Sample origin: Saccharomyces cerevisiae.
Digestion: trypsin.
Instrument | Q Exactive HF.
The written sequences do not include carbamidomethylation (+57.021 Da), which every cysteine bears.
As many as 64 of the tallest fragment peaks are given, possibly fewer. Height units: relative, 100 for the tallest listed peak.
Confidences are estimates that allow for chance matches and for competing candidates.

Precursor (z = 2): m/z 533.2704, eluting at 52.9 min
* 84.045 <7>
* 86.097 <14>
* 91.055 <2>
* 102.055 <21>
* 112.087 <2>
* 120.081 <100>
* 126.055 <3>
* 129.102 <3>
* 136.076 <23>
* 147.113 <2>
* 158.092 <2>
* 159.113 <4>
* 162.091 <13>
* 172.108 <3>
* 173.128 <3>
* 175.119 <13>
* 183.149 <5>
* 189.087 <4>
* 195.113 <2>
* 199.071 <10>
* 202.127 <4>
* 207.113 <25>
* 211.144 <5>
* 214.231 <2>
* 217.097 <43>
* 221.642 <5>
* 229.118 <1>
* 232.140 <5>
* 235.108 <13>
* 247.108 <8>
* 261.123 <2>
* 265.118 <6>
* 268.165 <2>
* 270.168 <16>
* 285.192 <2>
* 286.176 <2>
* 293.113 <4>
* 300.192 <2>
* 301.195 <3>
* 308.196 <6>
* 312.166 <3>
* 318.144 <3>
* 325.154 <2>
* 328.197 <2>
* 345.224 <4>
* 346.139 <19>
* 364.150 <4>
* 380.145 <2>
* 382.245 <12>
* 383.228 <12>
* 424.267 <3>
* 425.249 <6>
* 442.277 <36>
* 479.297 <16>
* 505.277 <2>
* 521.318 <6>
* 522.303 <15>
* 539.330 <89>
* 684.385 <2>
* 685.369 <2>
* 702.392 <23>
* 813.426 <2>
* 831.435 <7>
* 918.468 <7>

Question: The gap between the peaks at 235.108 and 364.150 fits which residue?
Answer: The difference is 129.042, which corresponds to glutamate (E), residue mass 129.043.

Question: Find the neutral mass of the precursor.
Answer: M = (m/z − 1.00728) × 2 = 1064.526 Da.

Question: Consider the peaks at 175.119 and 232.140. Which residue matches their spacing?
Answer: The gap amounts to 57.021; the matching residue is glycine (G) at residue mass 57.021.

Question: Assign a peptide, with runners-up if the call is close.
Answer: FSEYPPLGR (confident)

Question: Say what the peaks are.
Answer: 84.045 immonium E-H2O, 86.097 immonium L/I, 102.055 immonium E, 112.087 immonium R-NH3, 120.081 immonium F, 136.076 immonium Y, 158.092 y1-NH3, 175.119 y1, 183.149 internal PL-CO, 195.113 internal PP, 207.113 a2, 211.144 internal PL, 217.097 b2-H2O, 221.642 y4²⁺, 232.140 y2, 235.108 b2, 261.123 internal YP, 265.118 internal EY-CO, 268.165 internal PLG, 270.168 y5²⁺, 293.113 internal EY, 308.196 internal PPL, 328.197 y3-NH3, 345.224 y3, 346.139 b3-H2O, 364.150 b3, 380.145 internal SEY, 424.267 y4-H2O, 425.249 y4-NH3, 442.277 y4, 522.303 y5-NH3, 539.330 y5, 685.369 y6-NH3, 702.392 y6, 813.426 y7-H2O, 831.435 y7, 918.468 y8

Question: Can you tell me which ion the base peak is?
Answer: m/z 120.081: immonium F, the immonium ion of phenylalanine.

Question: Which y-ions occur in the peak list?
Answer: y1, y2, y3, y4, y5, y6, y7 and y8.

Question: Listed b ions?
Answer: b2 and b3.